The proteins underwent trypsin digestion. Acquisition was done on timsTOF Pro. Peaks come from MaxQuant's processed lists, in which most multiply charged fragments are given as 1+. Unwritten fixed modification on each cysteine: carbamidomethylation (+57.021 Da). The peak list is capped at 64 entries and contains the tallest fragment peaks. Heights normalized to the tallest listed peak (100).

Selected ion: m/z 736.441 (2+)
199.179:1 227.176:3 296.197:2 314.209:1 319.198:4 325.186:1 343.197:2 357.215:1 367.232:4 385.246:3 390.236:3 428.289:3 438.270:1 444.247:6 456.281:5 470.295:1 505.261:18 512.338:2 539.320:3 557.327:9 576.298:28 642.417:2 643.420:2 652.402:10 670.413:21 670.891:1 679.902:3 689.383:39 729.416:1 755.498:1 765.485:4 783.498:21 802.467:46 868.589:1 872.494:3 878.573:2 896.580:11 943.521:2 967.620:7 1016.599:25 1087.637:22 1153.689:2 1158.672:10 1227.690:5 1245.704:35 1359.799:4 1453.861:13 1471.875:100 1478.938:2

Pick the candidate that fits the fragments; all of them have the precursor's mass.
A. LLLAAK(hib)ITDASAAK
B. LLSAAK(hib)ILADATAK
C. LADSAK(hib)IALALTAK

Candidate B: LLSAAK(hib)ILADATAK.

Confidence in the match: 90%
Explained peaks:
ion	m/z
parent+	1471.875
y8+	802.467
y7+	689.383
y12+	1245.704
y6+	576.298
y9+	1016.599
y10+	1087.637
b7+	783.498
b6+	670.413
y5+	505.261
b8+	896.580
y11+	1158.672
b6-H2O+	652.402
b9+	967.620
int SAAK(hib)	444.247
b5+	456.281
y12-H2O+	1227.690
b4-H2O+	367.232
y3+	319.198
b7-H2O+	765.485
a5+	428.289
y4+	390.236
b4+	385.246
b2+	227.176
y13++	679.902
int LSAA	343.197
a6+	642.417
b3-H2O+	296.197
b8-H2O+	878.573
b11+	1153.689
b5-H2O+	438.270
a7+	755.498
int AAK(hib)	357.215
b3+	314.209
int AAK(hib)I	470.295
a8+	868.589
a2+	199.179
y13-H2O++	670.891